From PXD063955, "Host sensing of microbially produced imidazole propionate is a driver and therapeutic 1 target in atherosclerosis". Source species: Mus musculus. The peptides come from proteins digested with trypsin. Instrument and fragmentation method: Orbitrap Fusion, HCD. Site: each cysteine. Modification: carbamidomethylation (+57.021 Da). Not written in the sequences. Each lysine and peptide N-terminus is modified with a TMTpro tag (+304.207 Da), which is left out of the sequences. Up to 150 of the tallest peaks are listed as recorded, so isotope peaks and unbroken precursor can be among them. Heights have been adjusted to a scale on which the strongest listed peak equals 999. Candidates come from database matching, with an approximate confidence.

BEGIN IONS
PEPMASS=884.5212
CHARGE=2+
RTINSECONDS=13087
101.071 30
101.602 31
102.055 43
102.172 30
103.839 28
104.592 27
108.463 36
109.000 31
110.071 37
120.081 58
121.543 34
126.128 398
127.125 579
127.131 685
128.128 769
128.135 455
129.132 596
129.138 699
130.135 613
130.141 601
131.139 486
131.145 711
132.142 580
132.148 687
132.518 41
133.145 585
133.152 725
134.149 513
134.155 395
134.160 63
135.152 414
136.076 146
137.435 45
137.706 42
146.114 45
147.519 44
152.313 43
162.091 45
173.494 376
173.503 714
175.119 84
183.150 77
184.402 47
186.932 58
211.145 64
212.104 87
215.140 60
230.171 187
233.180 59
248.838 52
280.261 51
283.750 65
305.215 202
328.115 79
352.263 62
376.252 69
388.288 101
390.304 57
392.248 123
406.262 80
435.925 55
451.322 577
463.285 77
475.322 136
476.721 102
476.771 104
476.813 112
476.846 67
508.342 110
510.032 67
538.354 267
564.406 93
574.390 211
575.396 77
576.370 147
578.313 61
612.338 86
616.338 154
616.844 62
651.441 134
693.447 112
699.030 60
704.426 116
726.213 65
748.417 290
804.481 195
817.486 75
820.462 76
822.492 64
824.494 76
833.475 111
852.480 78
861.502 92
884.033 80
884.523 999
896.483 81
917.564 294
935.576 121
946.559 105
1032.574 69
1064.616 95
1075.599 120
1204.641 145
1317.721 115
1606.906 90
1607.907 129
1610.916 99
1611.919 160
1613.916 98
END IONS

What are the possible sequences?
SALQELEELK
Estimated probability: 99%

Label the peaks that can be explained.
[(451.322, "y1"), (564.406, "y2"), (693.447, "y3"), (822.492, "y4"), (935.576, "y5"), (1064.616, "y6"), (392.248, "b1"), (463.285, "b2"), (576.370, "b3"), (704.426, "b4"), (833.475, "b5"), (946.559, "b6"), (1075.599, "b7"), (1204.641, "b8"), (1317.721, "b9"), (804.481, "y4-H2O"), (917.564, "y5-H2O"), (884.523, "parent++"), (101.071, "immonium Q"), (102.055, "immonium E"), (305.215, "intact tag"), (126.128, "reporter ion"), (127.125, "reporter ion"), (127.131, "reporter ion"), (128.128, "reporter ion"), (128.135, "reporter ion"), (129.132, "reporter ion"), (129.138, "reporter ion"), (130.135, "reporter ion"), (130.141, "reporter ion"), (131.139, "reporter ion"), (131.145, "reporter ion"), (132.142, "reporter ion"), (132.148, "reporter ion"), (133.145, "reporter ion"), (133.152, "reporter ion"), (134.149, "reporter ion"), (134.155, "reporter ion"), (134.160, "reporter ion"), (135.152, "reporter ion")]

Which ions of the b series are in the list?
b1, b2, b3, b4, b5, b6, b7, b8 and b9.

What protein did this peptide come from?
Cell division cycle protein 27 homolog (Cdc27, A2A6Q5), residues 722 to 731.

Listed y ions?
y1, y2, y3, y4, y5 and y6.